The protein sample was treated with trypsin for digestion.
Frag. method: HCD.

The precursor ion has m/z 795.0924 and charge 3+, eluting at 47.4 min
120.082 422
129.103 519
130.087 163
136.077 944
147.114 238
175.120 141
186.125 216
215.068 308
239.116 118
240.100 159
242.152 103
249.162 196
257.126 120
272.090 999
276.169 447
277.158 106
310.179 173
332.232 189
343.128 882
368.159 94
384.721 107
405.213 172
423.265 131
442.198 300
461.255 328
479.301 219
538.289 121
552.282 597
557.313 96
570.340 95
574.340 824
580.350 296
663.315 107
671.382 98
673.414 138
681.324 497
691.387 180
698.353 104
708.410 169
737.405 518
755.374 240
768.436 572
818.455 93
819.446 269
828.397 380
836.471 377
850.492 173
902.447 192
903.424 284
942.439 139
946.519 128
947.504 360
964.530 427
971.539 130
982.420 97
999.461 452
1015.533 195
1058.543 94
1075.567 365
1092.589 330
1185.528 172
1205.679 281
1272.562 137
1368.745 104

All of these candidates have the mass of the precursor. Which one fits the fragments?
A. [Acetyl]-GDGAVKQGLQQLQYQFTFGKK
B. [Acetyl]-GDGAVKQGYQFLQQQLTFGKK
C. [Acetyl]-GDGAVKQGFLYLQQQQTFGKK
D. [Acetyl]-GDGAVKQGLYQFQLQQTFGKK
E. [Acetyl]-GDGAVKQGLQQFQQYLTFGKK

C, [Acetyl]-GDGAVKQGFLYLQQQQTFGKK. The matched b and y ions number 12 for A, 12 for B, 19 for C, 14 for D and 12 for E.

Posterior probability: 99%
Annotation: 120.082: immonium F | 129.103: y1-H2O | 130.087: y1-NH3 | 136.077: immonium Y | 147.114: y1 | 186.125: internal GK | 215.068: b2 | 242.152: internal LQ | 249.162: internal LY-CO | 257.126: internal QQ | 272.090: b3 | 277.158: internal LY | 332.232: y3 | 343.128: b4 | 442.198: b5 | 461.255: internal KQGF | 479.301: y4 | 538.289: y9-NH3^2 | 552.282: b6-H2O | 580.350: y5 | 681.324: b7-NH3 | 691.387: y6-NH3 | 698.353: b7 | 708.410: y6 | 755.374: b8 | 818.455: y7-H2O | 819.446: y7-NH3 | 836.471: y7 | 902.447: b9 | 946.519: y8-H2O | 947.504: y8-NH3 | 964.530: y8 | 971.539: y16^2 | 1015.533: b10 | 1075.567: y9-NH3 | 1092.589: y9 | 1205.679: y10 | 1368.745: y11